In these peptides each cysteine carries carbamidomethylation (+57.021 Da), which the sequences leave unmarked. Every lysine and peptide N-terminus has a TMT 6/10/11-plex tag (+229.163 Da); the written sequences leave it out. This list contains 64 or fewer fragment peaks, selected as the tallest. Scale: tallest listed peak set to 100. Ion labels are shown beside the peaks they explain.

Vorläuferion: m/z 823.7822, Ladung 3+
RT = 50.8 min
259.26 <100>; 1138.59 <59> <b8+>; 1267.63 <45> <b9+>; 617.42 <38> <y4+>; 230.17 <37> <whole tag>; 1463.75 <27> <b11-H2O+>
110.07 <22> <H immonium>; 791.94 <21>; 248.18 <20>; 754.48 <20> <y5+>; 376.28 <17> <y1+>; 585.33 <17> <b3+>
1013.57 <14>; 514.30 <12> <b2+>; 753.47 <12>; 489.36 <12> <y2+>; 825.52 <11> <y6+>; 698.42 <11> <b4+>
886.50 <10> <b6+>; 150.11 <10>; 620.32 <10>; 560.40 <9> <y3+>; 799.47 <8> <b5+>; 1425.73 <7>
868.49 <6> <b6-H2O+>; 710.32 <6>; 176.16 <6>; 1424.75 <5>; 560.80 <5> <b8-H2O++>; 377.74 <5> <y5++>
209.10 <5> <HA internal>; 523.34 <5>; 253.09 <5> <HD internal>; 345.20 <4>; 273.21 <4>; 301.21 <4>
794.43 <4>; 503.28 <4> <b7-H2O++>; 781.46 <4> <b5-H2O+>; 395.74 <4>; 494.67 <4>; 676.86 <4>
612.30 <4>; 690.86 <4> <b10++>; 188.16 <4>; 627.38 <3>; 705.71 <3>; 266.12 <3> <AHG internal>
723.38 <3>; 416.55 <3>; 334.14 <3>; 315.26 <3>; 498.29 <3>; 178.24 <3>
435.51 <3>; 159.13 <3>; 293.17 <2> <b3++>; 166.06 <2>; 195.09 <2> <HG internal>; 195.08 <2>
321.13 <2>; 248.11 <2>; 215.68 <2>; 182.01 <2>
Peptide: FHALTSHDEITYAHGALK
How sure: secure, 99%
Molecular formula: C107[13C]8H175N27[15N]2O31
Matched intensity: 58%
Protein: Fumarate hydratase class II (fumC, P07343)
Species: Bacillus subtilis
Stretches of unproven order: F1-H2, H7-D8, T11-Y12

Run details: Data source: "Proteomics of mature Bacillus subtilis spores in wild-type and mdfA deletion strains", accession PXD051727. The sample originates from Bacillus subtilis PY79. Digest: trypsin. What were the spectra measured on? Orbitrap Fusion.